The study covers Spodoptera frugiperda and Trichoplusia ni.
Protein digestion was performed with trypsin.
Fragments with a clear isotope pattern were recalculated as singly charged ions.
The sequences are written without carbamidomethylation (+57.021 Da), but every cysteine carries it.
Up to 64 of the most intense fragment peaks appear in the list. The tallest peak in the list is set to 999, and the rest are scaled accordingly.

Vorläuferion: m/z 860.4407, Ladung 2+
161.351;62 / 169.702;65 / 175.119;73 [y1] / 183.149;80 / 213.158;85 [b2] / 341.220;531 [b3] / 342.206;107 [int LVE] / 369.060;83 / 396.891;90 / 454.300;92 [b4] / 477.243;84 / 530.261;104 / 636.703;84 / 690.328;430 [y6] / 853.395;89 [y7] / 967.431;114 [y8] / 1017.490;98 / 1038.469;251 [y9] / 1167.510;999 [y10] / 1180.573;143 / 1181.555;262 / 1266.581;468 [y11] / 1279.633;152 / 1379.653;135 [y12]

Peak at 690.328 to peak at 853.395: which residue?
The gap equals 163.067 and corresponds to tyrosine (Y), which has a residue mass of 163.063.

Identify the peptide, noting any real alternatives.
VIQLVEANYPETMGR, 0.99

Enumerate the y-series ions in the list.
y1, y6, y7, y8, y9, y10, y11 and y12.